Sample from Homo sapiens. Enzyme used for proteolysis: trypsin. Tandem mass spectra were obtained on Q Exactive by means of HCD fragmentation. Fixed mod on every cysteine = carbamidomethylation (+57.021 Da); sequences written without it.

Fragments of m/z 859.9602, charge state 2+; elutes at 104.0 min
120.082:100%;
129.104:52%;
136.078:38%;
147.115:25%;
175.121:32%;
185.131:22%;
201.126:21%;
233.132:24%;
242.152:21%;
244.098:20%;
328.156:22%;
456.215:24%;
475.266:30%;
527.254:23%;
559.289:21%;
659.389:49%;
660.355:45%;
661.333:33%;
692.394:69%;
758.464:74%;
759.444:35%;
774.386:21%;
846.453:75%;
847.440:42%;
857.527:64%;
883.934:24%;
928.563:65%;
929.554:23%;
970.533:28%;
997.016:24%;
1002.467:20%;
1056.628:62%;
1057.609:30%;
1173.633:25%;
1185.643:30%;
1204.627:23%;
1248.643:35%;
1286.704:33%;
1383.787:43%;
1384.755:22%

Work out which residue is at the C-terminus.
R (arginine).

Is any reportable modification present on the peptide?
No, there is none to report.

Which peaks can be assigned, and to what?
imm. F 120.082, y(1) 175.121, int AL 185.131, int PTE 328.156, int PTEQ 456.215, y(5) 475.266, int PTEQA 527.254, y(7) 659.389, y(14)(2+) 692.394, y(8) 758.464, y(9) 857.527, y(10) 928.563, y(11) 1056.628, y(13) 1286.704, y(14) 1383.787

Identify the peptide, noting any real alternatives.
* MGFPTEQAVVALAATGR - 99%

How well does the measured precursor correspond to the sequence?
Calc. m/z 859.9483, error +13.8 ppm.

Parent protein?
Rhomboid domain-containing protein 3 (RHBDD3, Q9Y3P4), residues 335 to 351.